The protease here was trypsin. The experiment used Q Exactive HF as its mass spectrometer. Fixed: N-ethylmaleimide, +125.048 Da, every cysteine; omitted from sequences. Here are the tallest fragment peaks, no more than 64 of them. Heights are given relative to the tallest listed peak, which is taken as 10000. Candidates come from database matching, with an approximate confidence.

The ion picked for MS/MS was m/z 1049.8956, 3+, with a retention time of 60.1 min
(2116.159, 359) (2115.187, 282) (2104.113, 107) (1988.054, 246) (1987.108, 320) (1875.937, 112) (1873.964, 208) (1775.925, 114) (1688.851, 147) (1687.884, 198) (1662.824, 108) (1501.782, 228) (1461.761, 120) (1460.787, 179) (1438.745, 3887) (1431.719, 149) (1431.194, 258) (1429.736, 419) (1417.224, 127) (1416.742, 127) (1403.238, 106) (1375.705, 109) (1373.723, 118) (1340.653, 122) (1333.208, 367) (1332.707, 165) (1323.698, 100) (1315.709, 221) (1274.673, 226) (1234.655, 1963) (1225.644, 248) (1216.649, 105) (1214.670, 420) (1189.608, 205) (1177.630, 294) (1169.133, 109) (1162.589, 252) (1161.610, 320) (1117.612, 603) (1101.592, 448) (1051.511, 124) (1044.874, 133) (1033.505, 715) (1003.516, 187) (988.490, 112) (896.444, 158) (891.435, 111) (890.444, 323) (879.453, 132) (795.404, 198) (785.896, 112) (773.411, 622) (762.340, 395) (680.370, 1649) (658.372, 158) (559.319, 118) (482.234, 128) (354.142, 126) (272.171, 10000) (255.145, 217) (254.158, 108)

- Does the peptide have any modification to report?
  No, none.

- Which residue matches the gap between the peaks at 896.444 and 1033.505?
  Gap 137.061: histidine (H), residue mass 137.059.

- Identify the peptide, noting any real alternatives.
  {"STTLRVDQSILTGESVSVIKHTDPVPDPR": 0.99}

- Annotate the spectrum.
  254.158 y2-H2O+, 255.145 y2-NH3+, 272.171 y2+, 354.142 internal-HTD, 482.234 internal-KHTD, 559.319 b5+, 658.372 b12++, 680.370 y6+, 773.411 b7+, 785.896 b15-H2O++, 795.404 y7+, 879.453 b17-NH3++, 896.444 y8+, 988.490 b9+, 1033.505 y9+, 1101.592 b10+, 1117.612 b21-H2O++, 1161.610 y10+, 1214.670 b11+, 1225.644 b23-H2O++, 1234.655 b23++, 1274.673 y11+, 1315.709 b12+, 1323.698 b25-H2O++, 1332.707 b25++, 1333.208 b25++ iso1, 1429.736 b27-H2O++, 1438.745 b27++, 1460.787 y13+, 1501.782 b14+, 1687.884 b16+, 1775.925 y16+, 1873.964 b18+, 1987.108 b19+, 2115.187 b20+

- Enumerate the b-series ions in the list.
  b5, b7, b9, b10, b11, b12, b14, b16, b18, b19, b20, b23, b25 and b27.

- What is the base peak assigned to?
  m/z: 272.171 | Ion: y2+ | Description: the last 2 residues (PR), charge 1+

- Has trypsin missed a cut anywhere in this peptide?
  2 left uncut: after R5 and K20.

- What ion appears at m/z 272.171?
  m/z 272.171 is labelled y2+, which refers to the last 2 residues (PR), charge 1+.